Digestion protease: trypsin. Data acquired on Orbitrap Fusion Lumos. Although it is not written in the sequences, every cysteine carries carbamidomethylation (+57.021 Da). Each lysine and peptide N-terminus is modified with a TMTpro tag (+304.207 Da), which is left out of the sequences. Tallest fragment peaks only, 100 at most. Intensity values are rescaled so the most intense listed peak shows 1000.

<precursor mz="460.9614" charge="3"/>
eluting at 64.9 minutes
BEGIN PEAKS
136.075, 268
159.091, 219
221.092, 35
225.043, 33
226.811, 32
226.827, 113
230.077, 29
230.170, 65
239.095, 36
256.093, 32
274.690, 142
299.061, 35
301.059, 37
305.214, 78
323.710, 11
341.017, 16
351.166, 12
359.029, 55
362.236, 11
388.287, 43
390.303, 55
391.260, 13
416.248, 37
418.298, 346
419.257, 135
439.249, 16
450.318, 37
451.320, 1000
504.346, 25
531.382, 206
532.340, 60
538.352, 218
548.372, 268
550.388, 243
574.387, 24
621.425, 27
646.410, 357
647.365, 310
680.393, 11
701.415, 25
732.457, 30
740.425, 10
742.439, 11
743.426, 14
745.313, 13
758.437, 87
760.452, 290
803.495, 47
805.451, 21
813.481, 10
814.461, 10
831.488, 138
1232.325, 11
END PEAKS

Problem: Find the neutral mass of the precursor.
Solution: 1379.862 Da; that is (m/z − 1.00728) times 3.

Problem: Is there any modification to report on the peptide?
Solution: No, none.

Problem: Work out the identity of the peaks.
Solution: y(1) at 451.320; y(2) at 550.388; y(3) at 621.425; b(1) at 418.298; b(2) at 531.382; b(3) at 646.410; b(4) at 760.452; b(5) at 831.488; b(4)-H2O at 742.439; b(4)-NH3 at 743.426; b(5)-H2O at 813.481; b(5)-NH3 at 814.461; a(1) at 390.303; a(4) at 732.457; a(5) at 803.495; internal DN at 230.077; tag ion at 305.214

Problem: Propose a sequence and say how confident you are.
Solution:
1. LLDNAVK	confident

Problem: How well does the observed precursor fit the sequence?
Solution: The expected m/z is 460.9617, making the error -0.7 ppm.

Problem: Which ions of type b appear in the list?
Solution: b1, b2, b3, b4 and b5.

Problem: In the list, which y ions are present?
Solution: y1, y2 and y3.